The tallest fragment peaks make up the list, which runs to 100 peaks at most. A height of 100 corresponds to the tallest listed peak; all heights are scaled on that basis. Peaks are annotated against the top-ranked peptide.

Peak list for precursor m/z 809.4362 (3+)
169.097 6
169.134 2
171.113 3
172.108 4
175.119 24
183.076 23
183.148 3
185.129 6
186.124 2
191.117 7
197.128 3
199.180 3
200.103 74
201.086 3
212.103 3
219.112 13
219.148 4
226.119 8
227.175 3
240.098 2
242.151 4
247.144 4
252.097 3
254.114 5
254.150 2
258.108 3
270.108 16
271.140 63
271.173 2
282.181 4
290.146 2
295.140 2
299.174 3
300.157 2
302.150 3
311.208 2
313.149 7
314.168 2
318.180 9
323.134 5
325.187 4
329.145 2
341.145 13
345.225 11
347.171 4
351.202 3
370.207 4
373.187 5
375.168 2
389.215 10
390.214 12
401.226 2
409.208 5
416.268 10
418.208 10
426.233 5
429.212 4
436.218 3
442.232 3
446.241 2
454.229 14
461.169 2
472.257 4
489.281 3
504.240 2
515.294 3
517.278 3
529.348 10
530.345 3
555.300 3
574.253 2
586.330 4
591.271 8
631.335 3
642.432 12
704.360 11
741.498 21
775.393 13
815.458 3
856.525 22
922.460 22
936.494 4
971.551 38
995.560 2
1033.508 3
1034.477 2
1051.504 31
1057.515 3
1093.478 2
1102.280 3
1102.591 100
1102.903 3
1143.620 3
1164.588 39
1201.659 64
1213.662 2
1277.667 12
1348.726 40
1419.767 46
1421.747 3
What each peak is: -
Assignment: unassigned
Measured neutral mass: 2425.287 Da

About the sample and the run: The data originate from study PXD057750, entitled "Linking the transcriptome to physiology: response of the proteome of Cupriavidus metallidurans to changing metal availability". The sample originates from Cupriavidus metallidurans CH34. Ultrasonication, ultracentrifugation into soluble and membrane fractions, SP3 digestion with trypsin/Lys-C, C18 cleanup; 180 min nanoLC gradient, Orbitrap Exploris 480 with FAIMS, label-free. Conditions of this sample: medium: Tris-buffered mineral salt medium with sodium gluconate. The digest was prepared with trypsin. The measurements used Orbitrap Exploris 480 as the mass spectrometer and HCD for fragmentation.